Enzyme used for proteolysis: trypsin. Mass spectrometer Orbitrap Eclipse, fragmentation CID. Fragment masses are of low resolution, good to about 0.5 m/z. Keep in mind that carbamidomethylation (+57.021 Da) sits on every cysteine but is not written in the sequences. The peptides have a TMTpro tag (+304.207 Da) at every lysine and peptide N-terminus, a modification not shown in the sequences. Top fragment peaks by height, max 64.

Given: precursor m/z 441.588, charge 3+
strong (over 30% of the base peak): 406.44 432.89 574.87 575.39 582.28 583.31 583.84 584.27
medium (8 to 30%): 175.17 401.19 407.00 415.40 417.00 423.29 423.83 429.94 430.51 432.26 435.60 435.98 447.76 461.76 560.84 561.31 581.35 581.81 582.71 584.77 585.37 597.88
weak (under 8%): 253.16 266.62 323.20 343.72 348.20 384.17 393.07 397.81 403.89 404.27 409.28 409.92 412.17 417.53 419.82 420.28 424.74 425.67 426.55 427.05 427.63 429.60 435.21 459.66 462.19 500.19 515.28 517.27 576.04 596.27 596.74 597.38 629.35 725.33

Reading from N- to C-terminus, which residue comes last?
R = arginine.

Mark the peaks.
* 175.17 = y1
* 401.19 = y3
* 500.19 = y4
* 461.76 = b5++
* 574.87 = b7++
* 435.60 = parent-H2O+++

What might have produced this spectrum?
ARYQVPER - 0.90

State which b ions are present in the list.
b5 and b7.

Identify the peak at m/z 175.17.
m/z: 175.17 | Ion: y1 | Description: the last residue (R), charge 1+